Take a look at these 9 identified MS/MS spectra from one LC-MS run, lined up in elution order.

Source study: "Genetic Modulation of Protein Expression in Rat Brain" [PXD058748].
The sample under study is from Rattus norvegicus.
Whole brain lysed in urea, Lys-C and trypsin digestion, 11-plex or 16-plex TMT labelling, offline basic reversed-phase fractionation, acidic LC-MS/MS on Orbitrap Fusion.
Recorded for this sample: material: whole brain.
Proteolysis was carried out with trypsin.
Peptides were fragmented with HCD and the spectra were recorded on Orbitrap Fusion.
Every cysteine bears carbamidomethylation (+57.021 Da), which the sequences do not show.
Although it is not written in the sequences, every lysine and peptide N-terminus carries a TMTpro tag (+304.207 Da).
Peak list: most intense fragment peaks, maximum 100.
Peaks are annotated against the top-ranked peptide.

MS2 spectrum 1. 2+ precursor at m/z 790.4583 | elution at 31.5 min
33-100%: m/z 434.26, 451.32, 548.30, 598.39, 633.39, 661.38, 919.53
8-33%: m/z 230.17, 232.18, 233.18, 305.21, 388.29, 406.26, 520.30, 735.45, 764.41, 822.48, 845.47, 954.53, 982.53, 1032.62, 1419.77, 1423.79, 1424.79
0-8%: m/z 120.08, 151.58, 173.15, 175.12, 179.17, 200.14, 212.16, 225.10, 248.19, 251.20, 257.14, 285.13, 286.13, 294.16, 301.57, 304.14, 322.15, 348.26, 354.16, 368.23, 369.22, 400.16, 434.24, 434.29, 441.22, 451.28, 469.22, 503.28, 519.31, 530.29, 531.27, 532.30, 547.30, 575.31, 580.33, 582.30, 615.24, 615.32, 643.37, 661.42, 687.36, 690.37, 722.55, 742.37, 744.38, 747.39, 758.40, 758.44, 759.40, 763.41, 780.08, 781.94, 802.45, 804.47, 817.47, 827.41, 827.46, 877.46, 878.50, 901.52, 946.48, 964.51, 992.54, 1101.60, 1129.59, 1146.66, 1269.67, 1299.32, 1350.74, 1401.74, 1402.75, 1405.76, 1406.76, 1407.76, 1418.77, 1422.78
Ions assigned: 548.30 (b2); 919.53 (y5); 451.32 (y1); 661.38 (b3); 598.39 (y2); 633.39 (a3); 434.26 (b1); 735.45 (y3); 305.21 (tag ion); 982.53 (b6); 520.30 (a2); 845.47 (b5); 406.26 (a1); 822.48 (y4); 1032.62 (y6); 954.53 (a6); 469.22 (PSHF internal); 285.13 (HF internal); 901.52 (y5-H2O); 827.46 (b5-H2O); 1146.66 (y7); 322.15 (PSH internal); 1129.59 (b7); 964.51 (b6-H2O); 1101.60 (a7); 758.44 (b4); 643.37 (b3-H2O); 304.14 (PSH-H2O internal); 225.10 (SH internal); 531.27 (b2-NH3); 781.94 (p-NH3++); 434.29 (y1-NH3); 120.08 (immonium F); 530.29 (b2-H2O); 817.47 (a5); 804.47 (y4-H2O); 257.14 (HF-CO internal)
Candidate: ENLPSHFK, 99%
Calculated mass: 1578.9015 Da
Mass error: +0.3 ppm
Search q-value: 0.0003
Protein match: Phosphatidylinositol 5-phosphate 4-kinase type-2 gamma (Pip4k2c, O88370)

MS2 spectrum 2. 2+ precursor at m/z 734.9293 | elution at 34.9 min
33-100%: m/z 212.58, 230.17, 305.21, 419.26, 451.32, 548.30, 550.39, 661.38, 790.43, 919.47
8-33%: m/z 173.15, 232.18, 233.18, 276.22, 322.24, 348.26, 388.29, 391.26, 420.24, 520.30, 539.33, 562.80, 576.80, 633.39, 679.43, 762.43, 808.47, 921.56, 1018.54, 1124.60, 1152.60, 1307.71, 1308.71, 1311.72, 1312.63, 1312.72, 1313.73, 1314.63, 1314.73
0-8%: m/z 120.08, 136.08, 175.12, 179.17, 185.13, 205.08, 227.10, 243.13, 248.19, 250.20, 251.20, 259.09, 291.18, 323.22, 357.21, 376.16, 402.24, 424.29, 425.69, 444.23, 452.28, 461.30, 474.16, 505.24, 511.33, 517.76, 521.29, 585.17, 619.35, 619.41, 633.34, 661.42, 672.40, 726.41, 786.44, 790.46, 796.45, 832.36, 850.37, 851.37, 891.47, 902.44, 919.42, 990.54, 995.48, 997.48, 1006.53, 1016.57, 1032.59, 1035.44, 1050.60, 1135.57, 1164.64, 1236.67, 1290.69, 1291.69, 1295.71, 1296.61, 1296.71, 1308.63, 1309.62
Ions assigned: 451.32 (y1); 919.47 (b5); 548.30 (b2); 790.43 (b4); 419.26 (b1); 305.21 (tag ion); 550.39 (y2); 661.38 (b3); 1018.54 (b6); 679.43 (y3); 520.30 (a2); 808.47 (y4); 633.39 (a3); 921.56 (y5); 762.43 (a4); 391.26 (a1); 1050.60 (y6); 891.47 (a5); 790.46 (y4-H2O); 661.42 (y3-H2O); 990.54 (a6); 726.41 (p-NH3++); 902.44 (b5-NH3); 243.13 (EL internal); 1032.59 (y6-H2O); 259.09 (EE internal)
Candidate: NELEEVK, 99%
Calculated mass: 1467.8430 Da
Mass error: +0.7 ppm
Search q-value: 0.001
Protein match: A-kinase anchor inhibitor 1 (Akain1, A0A0G2JY13)

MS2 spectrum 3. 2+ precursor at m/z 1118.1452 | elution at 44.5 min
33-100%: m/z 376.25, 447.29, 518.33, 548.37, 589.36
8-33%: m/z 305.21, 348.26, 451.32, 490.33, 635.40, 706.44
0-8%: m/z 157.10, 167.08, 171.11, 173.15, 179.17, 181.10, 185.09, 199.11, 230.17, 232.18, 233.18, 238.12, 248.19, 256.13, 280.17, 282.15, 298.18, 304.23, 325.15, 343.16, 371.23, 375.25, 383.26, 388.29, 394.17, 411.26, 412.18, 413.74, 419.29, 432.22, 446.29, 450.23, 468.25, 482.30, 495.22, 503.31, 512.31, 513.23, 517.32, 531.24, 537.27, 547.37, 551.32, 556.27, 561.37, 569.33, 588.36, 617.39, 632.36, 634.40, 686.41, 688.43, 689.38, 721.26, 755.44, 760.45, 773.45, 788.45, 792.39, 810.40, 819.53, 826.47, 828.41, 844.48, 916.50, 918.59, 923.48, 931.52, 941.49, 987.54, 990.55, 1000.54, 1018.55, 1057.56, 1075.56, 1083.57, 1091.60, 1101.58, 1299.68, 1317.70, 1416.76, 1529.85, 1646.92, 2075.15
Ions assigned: 548.37 (y2); 589.36 (b4); 518.33 (b3); 447.29 (b2); 376.25 (b1); 451.32 (y1); 635.40 (y3); 706.44 (y4); 305.21 (tag ion); 348.26 (a1); 490.33 (a3); 1101.58 (b10-H2O); 561.37 (a4); 773.45 (b6); 819.53 (y5); 181.10 (TP-H2O internal); 844.48 (b7); 931.52 (b8); 238.12 (APS-H2O internal); 280.17 (PTV-H2O internal); 617.39 (y3-H2O); 343.16 (PSAS internal); 419.29 (a2); 298.18 (PTV internal); 688.43 (y4-H2O); 1018.55 (b9); 1000.54 (b9-H2O); 167.08 (PS-H2O internal); 826.47 (b7-H2O); 1317.70 (b12); 918.59 (y6); 411.26 (PTVI internal); 256.13 (APS internal); 199.11 (TP internal); 755.44 (b6-H2O); 1416.76 (b13); 990.55 (a9); 482.30 (PTVIA internal); 171.11 (TP-CO internal); 1646.92 (y14); 157.10 (PS-CO internal); 686.41 (b5); 531.24 (PSASST internal); 1299.68 (b12-H2O); 185.09 (PS internal); 1529.85 (b14); 569.33 (PTVIAS internal); 371.23 (VIAS internal)
Candidate: AAAAPSASSTPTVIASPK, 99%
Calculated mass: 2234.2767 Da
Mass error: -0.4 ppm
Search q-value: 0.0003
Protein match: Gamma-aminobutyric acid receptor subunit alpha-3 (Gabra3, P20236)

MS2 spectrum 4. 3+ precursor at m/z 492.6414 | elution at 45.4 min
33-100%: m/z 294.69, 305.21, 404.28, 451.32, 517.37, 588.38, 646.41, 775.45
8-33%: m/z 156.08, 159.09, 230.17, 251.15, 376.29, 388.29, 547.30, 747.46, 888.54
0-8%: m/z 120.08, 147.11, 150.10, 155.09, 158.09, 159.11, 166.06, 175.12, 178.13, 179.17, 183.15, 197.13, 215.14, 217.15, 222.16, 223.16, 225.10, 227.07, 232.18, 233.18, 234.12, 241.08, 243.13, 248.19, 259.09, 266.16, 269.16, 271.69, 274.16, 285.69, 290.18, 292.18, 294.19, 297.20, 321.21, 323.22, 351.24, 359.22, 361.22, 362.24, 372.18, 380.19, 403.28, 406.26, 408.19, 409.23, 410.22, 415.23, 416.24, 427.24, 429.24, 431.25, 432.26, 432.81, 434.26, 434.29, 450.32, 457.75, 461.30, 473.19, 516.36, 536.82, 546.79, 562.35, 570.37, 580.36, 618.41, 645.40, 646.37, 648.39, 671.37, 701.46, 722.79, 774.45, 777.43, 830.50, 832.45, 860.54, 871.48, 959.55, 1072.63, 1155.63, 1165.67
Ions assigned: 451.32 (y1); 404.28 (b1); 775.45 (b4); 646.41 (b3); 294.69 (y2++); 305.21 (tag ion); 517.37 (b2); 588.38 (y2); 376.29 (a1); 747.46 (a4); 888.54 (b5); 251.15 (LH internal); 243.13 (LE internal); 618.41 (a3); 701.46 (y3); 860.54 (a5); 372.18 (LEE internal); 570.37 (y2-H2O); 223.16 (LH-CO internal); 351.24 (y3++); 215.14 (LE-CO internal); 259.09 (EE internal); 830.50 (y4); 241.08 (EE-H2O internal); 380.19 (ELH internal); 536.82 (y6++); 1072.63 (y6); 959.55 (y5); 434.29 (y1-NH3)
Candidate: VLEELHK, 99%
Calculated mass: 1474.9005 Da
Mass error: +1.3 ppm
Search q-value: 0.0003

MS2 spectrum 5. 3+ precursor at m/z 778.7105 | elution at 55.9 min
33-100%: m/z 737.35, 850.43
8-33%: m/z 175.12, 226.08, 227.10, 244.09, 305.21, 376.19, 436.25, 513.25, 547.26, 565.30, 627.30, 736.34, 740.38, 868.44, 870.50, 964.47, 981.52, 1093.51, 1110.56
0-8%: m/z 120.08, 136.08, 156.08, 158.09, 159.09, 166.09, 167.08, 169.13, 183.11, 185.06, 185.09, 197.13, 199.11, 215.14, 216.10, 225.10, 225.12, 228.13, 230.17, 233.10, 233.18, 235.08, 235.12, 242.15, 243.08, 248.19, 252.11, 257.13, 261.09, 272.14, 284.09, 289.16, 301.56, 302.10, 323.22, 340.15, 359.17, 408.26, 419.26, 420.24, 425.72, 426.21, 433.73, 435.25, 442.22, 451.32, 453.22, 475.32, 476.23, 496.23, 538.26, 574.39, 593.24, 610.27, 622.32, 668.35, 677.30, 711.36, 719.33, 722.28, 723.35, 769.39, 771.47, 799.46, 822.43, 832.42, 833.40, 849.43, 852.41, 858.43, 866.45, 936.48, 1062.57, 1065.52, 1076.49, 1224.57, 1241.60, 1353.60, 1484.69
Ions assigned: 737.35 (b4); 850.43 (b5); 740.38 (y6); 868.44 (y7); 436.25 (b1); 627.30 (y5); 981.52 (y8); 513.25 (y4); 376.19 (y3); 964.47 (b6); 1093.51 (b7); 565.30 (b2); 244.09 (NE internal); 1110.56 (y9); 175.12 (y1); 226.08 (NE-H2O internal); 305.21 (tag ion); 228.13 (LN internal); 261.09 (EM internal); 1241.60 (y10); 622.32 (b3); 610.27 (y5-NH3); 252.11 (NH internal); 425.72 (y7-H2O++); 1353.60 (b9); 242.15 (IQ internal); 496.23 (y4-NH3); 289.16 (y2); 158.09 (y1-NH3); 723.35 (y6-NH3); 233.10 (EM-CO internal); 284.09 (EGD-H2O internal); 719.33 (b4-H2O); 216.10 (NE-CO internal); 1076.49 (b7-NH3); 822.43 (a5); 408.26 (a1); 1224.57 (b8); 1065.52 (a7); 426.21 (y7-NH3++); 257.13 (y4++); 272.14 (y2-NH3); 359.17 (y3-NH3); 225.10 (HS internal); 1484.69 (y12); 243.08 (EM-H2O internal); 936.48 (a6); 832.42 (b5-H2O); 302.10 (EGD internal)
Candidate: MEGDLNEMEIQLNHSNR, 99%
Calculated mass: 2333.1065 Da
Mass error: +1.4 ppm
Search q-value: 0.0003

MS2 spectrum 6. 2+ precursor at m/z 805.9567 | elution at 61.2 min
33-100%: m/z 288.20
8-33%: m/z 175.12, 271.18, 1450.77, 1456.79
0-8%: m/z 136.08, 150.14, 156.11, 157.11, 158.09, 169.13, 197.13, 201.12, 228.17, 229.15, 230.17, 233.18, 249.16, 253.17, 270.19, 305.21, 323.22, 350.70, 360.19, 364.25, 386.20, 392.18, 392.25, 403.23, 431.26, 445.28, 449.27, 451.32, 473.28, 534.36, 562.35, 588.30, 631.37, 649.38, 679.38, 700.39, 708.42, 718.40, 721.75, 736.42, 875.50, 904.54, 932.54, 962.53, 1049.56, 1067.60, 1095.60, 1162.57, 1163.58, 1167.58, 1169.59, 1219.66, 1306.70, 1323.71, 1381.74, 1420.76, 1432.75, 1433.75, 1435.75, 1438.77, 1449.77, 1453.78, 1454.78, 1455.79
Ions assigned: 288.20 (y2); 175.12 (y1); 271.18 (y2-NH3); 932.54 (b7); 736.42 (b5); 562.35 (b3); 718.40 (b5-H2O); 392.25 (b1); 449.27 (b2); 136.08 (immonium Y); 649.38 (b4); 534.36 (a3); 158.09 (y1-NH3); 875.50 (y7); 305.21 (tag ion); 360.19 (PVY internal); 392.18 (YID internal); 197.13 (PV internal); 588.30 (PVYID internal); 708.42 (a5); 169.13 (PV-CO internal); 1049.56 (y9); 631.37 (b4-H2O); 386.20 (y3-NH3); 201.12 (LS internal); 403.23 (y3); 904.54 (a7); 1323.71 (b10); 157.11 (y1-H2O); 1219.66 (y11); 270.19 (y2-H2O); 364.25 (a1); 962.53 (y8); 679.38 (y5); 1095.60 (b8); 1067.60 (a8); 473.28 (PVYI internal); 431.26 (b2-H2O)
Candidate: SGLSSPVYIDLR, 99%
Calculated mass: 1609.9000 Da
Mass error: -0.7 ppm
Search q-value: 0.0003
Protein match: Uridine 5'-monophosphate synthase (Umps, A0ABK0M2N2)

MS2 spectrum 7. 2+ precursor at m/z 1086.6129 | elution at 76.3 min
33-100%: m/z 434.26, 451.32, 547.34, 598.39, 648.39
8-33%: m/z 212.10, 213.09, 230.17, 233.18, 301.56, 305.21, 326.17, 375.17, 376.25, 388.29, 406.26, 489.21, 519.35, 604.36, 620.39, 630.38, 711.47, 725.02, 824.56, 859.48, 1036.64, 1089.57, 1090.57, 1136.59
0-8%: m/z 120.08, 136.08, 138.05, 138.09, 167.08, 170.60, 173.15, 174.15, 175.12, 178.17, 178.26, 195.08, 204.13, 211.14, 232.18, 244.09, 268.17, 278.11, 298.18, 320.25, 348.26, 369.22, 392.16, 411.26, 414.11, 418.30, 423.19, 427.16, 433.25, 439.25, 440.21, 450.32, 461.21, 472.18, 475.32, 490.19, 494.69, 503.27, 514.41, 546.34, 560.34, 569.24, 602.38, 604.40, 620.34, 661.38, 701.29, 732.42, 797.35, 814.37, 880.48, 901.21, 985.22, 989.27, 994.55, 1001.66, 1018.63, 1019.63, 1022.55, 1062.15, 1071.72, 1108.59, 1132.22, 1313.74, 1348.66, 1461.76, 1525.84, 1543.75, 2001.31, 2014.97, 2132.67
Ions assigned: 434.26 (b1); 648.39 (b3); 451.32 (y1); 547.34 (b2); 598.39 (y2); 711.47 (y3); 1036.64 (y6); 212.10 (PN internal); 305.21 (tag ion); 406.26 (a1); 630.38 (b3-H2O); 489.21 (PNYN internal); 824.56 (y4); 213.09 (PD internal); 519.35 (a2); 1136.59 (b7); 326.17 (PDI internal); 620.39 (a3); 859.48 (b5); 375.17 (PNY internal); 701.29 (PNYNPD internal); 1022.55 (b6); 136.08 (immonium Y); 994.55 (a6); 1348.66 (b9); 278.11 (NY internal); 120.08 (immonium F); 1461.76 (b10); 439.25 (PDII internal); 1108.59 (a7); 392.16 (NYN internal); 490.19 (YNPD internal); 440.21 (NPDI internal); 1313.74 (y8); 1019.63 (y6-H2O isotope); 1018.63 (y6-H2O)
Candidate: ELTPNYNPDIIFK, 99%
Calculated mass: 2171.2124 Da
Mass error: -0.5 ppm
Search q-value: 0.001

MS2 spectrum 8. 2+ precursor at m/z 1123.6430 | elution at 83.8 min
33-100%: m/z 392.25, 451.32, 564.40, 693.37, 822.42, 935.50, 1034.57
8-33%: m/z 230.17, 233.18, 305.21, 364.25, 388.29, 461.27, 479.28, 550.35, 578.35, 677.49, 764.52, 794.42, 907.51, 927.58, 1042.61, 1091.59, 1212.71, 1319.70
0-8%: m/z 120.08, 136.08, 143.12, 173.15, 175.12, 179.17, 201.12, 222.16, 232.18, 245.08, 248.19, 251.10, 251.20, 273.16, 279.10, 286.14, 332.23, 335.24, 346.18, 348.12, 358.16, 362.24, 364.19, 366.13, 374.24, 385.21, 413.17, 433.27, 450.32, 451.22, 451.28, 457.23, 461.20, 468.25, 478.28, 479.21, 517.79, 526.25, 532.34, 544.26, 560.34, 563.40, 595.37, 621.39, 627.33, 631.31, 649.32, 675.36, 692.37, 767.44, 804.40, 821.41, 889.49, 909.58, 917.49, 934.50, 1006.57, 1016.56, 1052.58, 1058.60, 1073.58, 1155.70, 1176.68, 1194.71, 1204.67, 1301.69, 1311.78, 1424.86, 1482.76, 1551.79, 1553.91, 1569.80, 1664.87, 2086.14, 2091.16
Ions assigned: 822.42 (b5); 451.32 (y1); 693.37 (b4); 935.50 (b6); 564.40 (y2); 1034.57 (b7); 392.25 (b1); 479.28 (b2); 1091.59 (b8); 927.58 (y5); 305.21 (tag ion); 764.52 (y4); 578.35 (b3); 677.49 (y3); 907.51 (a6); 1212.71 (y8); 1042.61 (y6); 550.35 (a3); 794.42 (a5); 1319.70 (b10); 461.27 (b2-H2O); 364.25 (a1); 451.28 (a2); 560.34 (b3-H2O); 1204.67 (b9); 917.49 (b6-H2O); 1311.78 (y9); 804.40 (b5-H2O); 1006.57 (a7); 348.12 (DYS-H2O internal); 245.08 (DE internal); 358.16 (DEL internal); 136.08 (immonium Y); 675.36 (b4-H2O); 286.14 (GID internal); 346.18 (YSL-H2O internal); 1016.56 (b7-H2O); 251.10 (YS internal); 366.13 (DYS internal); 385.21 (VGID internal); 457.23 (VDEL internal); 1176.68 (a9); 1569.80 (b12); 909.58 (y5-H2O); 1155.70 (y7); 1551.79 (b12-H2O); 1194.71 (y8-H2O); 1482.76 (b11); 279.10 (DY internal); 1073.58 (b8-H2O); 1424.86 (y10); 1664.87 (b13-H2O); 1553.91 (y11); 201.12 (SL internal); 364.19 (YSL internal); 479.21 (IDYS internal); 1301.69 (b10-H2O)
Candidate: SSVDELVGIDYSLLK, 99%
Calculated mass: 2245.2703 Da
Mass error: +0.5 ppm
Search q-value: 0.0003

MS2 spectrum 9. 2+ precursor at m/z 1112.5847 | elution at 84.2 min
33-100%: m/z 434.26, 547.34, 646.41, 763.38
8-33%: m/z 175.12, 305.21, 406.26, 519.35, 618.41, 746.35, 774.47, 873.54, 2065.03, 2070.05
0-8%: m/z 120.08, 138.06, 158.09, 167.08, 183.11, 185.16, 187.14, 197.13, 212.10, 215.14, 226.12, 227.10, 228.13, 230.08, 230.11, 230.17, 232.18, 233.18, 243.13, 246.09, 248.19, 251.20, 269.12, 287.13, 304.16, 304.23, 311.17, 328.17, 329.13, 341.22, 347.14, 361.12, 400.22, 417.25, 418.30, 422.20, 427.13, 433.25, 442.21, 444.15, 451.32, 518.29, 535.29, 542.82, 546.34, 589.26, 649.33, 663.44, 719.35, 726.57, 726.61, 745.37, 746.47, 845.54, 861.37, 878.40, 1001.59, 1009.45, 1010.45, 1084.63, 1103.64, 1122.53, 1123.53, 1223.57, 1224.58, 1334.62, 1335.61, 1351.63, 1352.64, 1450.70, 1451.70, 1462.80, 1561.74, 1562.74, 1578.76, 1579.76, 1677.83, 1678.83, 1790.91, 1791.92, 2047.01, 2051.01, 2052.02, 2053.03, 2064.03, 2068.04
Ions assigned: 434.26 (b1); 763.38 (y6); 547.34 (b2); 646.41 (b3); 774.47 (b4); 175.12 (y1); 406.26 (a1); 519.35 (a2); 305.21 (tag ion); 873.54 (b5); 618.41 (a3); 746.35 (y6-NH3); 215.14 (TL internal); 1562.74 (y13-NH3 isotope); 518.29 (y4); 1001.59 (b6); 1010.45 (y8 isotope); 746.47 (a4); 1561.74 (y13-NH3); 417.25 (y3); 329.13 (NMT-H2O internal); 228.13 (VQ internal); 400.22 (y3-NH3); 158.09 (y1-NH3); 878.40 (y7); 1009.45 (y8); 1123.53 (y9 isotope); 187.14 (TL-CO internal); 246.09 (NM internal); 304.16 (y2); 1122.53 (y9); 1578.76 (y13); 287.13 (y2-NH3); 1450.70 (y12); 1223.57 (y10); 649.33 (y5); 745.37 (y6-H2O); 212.10 (QT-H2O internal); 1084.63 (b7-H2O); 341.22 (LVQ internal); 361.12 (MDN internal); 243.13 (LE internal); 1351.63 (y11); 230.08 (DN internal); 861.37 (y7-NH3); 347.14 (NMT internal); 230.11 (QT internal); 197.13 (TL-H2O internal); 845.54 (a5); 1790.91 (y15); 1677.83 (y14)
Candidate: ELVQVQTLMDNMTLER, 99%
Calculated mass: 2223.1564 Da
Mass error: -0.7 ppm
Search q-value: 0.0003
Protein match: Early endosome antigen 1 (Eea1, A0A8I6AIN6)